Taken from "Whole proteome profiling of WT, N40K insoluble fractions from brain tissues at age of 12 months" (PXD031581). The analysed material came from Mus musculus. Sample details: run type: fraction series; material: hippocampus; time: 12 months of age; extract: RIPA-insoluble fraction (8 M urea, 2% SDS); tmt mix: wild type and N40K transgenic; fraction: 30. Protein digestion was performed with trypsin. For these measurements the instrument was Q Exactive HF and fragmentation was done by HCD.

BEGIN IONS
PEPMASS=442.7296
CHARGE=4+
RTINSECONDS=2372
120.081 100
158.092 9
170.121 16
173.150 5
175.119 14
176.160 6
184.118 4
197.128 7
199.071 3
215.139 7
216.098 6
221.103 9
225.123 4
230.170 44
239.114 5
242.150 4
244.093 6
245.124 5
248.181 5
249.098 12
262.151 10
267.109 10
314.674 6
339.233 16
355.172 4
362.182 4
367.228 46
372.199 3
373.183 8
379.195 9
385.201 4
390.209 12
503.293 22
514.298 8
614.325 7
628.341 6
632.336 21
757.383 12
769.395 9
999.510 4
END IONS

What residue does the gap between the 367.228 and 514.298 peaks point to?
The separation is 147.070, consistent with phenylalanine (F) at residue mass 147.068.

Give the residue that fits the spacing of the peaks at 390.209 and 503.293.
A gap of 113.084 fits leucine or isoleucine (L/I), residue mass 113.084.

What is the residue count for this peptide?
It has 12 residues.

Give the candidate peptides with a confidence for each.
[TMT6plex]-HFNELEHELQSR (secure)

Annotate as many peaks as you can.
imm. F: 120.081
y1-17: 158.092
y1: 175.119
b1^2: 184.118
internal QS: 216.098
tag ion: 230.170
internal EH-28: 239.114
internal LQ: 242.150
internal NE: 244.093
y2-17: 245.124
internal EH-18: 249.098
y2: 262.151
internal EH: 267.109
b3^2: 314.674
a1: 339.233
b1: 367.228
y3-18: 372.199
y3-17: 373.183
b4^2: 379.195
y6^2: 385.201
y3: 390.209
y4: 503.293
b2: 514.298
y5-18: 614.325
b3: 628.341
y5: 632.336
b4: 757.383
y6: 769.395
b6: 999.510

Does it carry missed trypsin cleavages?
Zero.

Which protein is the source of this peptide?
Autophagy-related protein 9A (Atg9a, Q68FE2), residues 342 to 353.